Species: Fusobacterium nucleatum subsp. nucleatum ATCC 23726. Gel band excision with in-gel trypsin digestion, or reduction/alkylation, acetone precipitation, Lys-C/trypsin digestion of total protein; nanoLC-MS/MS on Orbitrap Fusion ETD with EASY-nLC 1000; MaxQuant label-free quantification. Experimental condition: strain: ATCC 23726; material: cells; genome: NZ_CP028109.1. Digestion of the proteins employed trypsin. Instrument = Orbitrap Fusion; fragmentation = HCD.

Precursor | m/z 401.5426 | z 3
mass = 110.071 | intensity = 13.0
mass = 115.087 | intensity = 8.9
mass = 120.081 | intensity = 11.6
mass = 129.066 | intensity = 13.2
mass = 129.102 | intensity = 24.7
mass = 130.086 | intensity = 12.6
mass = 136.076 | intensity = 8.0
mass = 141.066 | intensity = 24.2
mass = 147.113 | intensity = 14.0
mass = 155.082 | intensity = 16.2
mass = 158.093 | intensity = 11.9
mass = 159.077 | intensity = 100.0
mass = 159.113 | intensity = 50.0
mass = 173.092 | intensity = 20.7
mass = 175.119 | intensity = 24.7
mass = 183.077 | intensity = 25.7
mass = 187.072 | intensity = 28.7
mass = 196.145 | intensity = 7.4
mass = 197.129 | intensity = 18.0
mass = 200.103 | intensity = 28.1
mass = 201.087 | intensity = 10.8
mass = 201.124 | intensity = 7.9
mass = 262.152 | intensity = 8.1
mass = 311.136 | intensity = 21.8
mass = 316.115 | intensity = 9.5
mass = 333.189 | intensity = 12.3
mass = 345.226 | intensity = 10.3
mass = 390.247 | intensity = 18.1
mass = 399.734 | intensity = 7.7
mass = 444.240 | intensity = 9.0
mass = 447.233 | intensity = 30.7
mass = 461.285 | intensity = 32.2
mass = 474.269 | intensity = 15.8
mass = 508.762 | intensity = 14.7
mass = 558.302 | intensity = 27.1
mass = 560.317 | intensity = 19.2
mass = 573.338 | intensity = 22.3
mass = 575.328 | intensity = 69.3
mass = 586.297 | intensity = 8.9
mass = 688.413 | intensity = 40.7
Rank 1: DAEAQINASRK (almost certain, 99%)
Elemental formula: C48H83N17O19
Theoretical neutral mass: 1201.6051 Da
Backbone bonds with an ion: 7 of 10
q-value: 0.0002
Protein match: ATP synthase subunit b (atpF, Q8RGD8)
Residues: 63-73
Neutral mass: 1201.606 Da
Order taken from the database: D1-A2, A4-Q5, S9-R10
Fragment ions: 129.10 [y1-H2O]; 130.09 [y1-NH3]; 147.11 [y1]; 159.08 [a2]; 173.09 [internal AE-CO]; 183.08 [internal AE-H2O]; 187.07 [b2]; 200.10 [internal AQ]; 201.09 [internal AE]; 316.12 [b3]; 390.25 [y3]; 399.73 [y7-H2O²⁺]; 461.29 [y4]; 558.30 [y5-NH3]; 575.33 [y5]; 688.41 [y6]